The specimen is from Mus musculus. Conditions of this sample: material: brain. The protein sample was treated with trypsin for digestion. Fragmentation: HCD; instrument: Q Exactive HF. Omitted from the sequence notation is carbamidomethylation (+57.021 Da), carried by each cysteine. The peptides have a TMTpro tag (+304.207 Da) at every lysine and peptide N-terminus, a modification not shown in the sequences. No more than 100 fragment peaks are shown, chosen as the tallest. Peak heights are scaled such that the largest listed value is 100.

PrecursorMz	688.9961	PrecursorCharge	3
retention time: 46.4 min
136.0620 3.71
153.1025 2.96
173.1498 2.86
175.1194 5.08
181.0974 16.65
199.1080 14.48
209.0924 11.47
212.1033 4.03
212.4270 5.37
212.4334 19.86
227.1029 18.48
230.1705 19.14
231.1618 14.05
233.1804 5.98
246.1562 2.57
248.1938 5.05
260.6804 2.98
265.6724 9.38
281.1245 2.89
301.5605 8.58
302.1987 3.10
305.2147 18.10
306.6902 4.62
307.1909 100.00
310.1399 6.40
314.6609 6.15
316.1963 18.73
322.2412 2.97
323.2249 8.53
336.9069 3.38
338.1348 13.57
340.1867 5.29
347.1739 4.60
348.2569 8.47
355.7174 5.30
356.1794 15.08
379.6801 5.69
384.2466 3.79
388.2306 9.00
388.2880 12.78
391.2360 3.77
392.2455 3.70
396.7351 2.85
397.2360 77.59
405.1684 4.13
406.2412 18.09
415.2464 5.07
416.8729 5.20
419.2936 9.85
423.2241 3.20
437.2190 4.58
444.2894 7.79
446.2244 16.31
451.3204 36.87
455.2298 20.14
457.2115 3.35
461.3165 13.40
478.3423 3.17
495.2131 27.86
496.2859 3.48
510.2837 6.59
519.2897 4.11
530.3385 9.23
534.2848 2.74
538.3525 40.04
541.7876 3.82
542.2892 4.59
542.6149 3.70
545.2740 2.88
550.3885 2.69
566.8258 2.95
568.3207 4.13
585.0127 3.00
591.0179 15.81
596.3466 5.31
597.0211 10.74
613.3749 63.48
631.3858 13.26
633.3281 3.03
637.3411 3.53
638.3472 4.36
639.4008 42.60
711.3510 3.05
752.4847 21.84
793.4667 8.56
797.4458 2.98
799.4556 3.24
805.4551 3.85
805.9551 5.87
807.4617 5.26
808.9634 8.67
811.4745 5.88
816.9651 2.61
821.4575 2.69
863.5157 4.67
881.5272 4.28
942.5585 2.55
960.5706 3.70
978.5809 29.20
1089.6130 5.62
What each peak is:
y1 +K: 451.3204
y2 +S: 538.3525
y3 +T: 639.4008
y4 +L: 752.4847
y5 +E: 881.5272
y6 +P: 978.5809
b1 +R: 461.3165
b1^2: 231.1618
b2^2 +S[+79.9663]: 314.6609
b3^2 +T[+79.9663]: 405.1684
y5-H2O: 863.5157
y6-H2O: 960.5706
b2-H3PO4: 530.3385
b2-H3PO4^2: 265.6724
b3-H3PO4: 711.3510
b3-H3PO4^2: 356.1794
b5-H3PO4^2: 495.2131
internal PEL: 340.1867
tag ion: 305.2147
Match: RS[+79.9663]T[+79.9663]PT[+79.9663]PELTSK
Confidence: 99%
Alternative assignments: none in contention
Elemental formula: C67[13C]14H142N17[15N]4O34P3
Calculated monoisotopic mass: 2063.9592 Da
Precursor error: +3.5 ppm
Share of listed intensity explained: 29%
Precursor neutral mass: 2063.966 Da